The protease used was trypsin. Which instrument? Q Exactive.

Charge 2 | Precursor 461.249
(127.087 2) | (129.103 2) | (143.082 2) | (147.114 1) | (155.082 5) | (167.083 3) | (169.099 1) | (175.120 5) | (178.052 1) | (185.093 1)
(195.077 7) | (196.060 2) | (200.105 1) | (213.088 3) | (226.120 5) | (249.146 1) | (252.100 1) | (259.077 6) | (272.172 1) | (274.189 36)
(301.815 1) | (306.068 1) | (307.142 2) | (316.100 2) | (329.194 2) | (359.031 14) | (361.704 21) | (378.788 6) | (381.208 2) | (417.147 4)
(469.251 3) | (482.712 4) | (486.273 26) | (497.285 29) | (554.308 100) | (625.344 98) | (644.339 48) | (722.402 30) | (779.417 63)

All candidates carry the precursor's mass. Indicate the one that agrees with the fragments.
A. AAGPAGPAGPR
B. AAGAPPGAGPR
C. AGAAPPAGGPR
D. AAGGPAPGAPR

Selected: A, AAGPAGPAGPR. Match counts for b and y ions: 12 for A, 9 for B, 7 for C and 9 for D.

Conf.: 0.99
What each peak is: 127.087 internal-GP-CO, 143.082 b2, 155.082 internal-GP, 169.099 internal-PA, 175.120 y1, 200.105 b3, 226.120 internal-AGP, 249.146 y5++, 272.172 y2, 329.194 y3, 361.704 y8++, 497.285 y5, 554.308 y6, 625.344 y7, 722.402 y8, 779.417 y9